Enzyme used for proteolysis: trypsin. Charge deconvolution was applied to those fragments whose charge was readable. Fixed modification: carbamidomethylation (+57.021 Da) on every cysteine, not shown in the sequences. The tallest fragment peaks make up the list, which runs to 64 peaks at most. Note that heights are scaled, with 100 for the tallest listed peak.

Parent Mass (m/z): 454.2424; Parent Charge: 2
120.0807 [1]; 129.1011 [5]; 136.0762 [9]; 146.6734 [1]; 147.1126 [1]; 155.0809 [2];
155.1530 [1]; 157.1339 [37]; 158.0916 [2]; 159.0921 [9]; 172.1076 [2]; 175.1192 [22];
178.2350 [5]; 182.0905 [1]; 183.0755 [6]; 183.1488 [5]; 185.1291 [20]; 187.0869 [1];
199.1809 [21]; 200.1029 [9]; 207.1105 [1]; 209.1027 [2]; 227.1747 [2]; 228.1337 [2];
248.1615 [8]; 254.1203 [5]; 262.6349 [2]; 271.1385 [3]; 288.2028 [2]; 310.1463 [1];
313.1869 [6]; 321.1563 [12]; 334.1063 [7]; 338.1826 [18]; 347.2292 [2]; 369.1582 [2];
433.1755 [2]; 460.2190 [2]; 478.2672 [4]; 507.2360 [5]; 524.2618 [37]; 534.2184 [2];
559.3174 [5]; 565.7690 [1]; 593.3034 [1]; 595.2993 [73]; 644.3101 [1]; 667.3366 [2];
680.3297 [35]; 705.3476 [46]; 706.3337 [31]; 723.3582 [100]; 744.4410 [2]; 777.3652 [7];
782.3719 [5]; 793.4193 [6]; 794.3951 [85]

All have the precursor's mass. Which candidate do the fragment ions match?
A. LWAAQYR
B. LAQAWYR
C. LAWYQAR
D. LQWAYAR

LAQAWYR, labeled B.

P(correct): 0.99
Peaks accounted for:
136.0762 Y immonium
157.1339 a2
158.0916 y1-NH3
159.0921 W immonium
172.1076 internal AQ-CO
175.1192 y1
185.1291 b2
200.1029 internal AQ
271.1385 internal AQA
313.1869 b3
321.1563 y2-NH3
338.1826 y2
507.2360 y3-NH3
524.2618 y3
595.2993 y4
706.3337 y5-NH3
723.3582 y5
777.3652 y6-NH3
794.3951 y6